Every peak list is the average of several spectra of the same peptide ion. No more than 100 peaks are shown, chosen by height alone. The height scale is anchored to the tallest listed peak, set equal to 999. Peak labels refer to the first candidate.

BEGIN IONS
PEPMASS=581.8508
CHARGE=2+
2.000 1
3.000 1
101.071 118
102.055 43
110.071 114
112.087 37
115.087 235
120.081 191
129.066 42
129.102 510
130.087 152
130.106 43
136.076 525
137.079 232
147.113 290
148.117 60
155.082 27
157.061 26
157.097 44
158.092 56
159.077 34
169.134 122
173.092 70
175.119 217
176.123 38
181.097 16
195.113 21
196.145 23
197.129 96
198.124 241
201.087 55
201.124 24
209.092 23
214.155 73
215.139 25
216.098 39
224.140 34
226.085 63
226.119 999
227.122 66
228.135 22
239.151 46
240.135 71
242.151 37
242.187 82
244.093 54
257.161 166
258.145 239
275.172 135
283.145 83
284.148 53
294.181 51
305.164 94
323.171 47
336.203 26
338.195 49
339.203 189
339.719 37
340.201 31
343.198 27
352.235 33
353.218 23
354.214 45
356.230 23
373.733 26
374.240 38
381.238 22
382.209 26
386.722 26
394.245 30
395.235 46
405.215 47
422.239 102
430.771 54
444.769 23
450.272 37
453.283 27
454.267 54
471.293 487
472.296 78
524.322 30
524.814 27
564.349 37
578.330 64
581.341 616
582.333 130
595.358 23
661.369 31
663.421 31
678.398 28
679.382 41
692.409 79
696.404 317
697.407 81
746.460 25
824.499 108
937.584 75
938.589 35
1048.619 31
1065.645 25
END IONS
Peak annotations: 147.113 y1 +K, 275.172 y2 +Q, 374.240 y3 +V, 471.293 y4 +P, 696.404 y6 +PQ, 824.499 y7 +K, 937.584 y8 +L, 1065.645 y9 +Q, 226.119 b2 +PQ, 339.203 b3 +L, 564.349 b5 +KP, 692.409 b6 +Q, 395.235 b7++ +P, 444.769 b8++ +V, 129.102 y1-H2O, 130.087 y1-NH3, 257.161 y2-H2O, 258.145 y2-NH3, 356.230 y3-H2O, 453.283 y4-H2O, 454.267 y4-NH3, 679.382 y6-NH3, 1048.619 y9-NH3, 524.814 y9-NH3++, 209.092 b2-NH3, 450.272 b4-NH3, 338.195 b6-NH3++, 386.722 b7-NH3++, 198.124 a2, 169.134 internal PV-CO, 197.129 internal PV, 214.155 internal QL-CO, 228.135 internal VQ, 242.151 internal QL, 242.187 internal LK, 323.171 internal PQP, 354.214 internal KPQ, 422.239 internal PQPV, 101.071 Imm-Q, 130.106 y1-H2O M+1, 148.117 y1 M+1, 227.122 b2 M+1, 340.201 b3 M+1, 472.296 y4 M+1, 697.407 y6 M+1, 938.589 y8 M+1
Likeliest peptide: PQLKPQPVQK
Certainty: 0.99
Other contenders: n/a
Modified residues: none; Chemical formula: C53H91N15O14; Stretches of unproven order: none

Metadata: The sample is from Escherichia coli. Acquired with HCD fragmentation.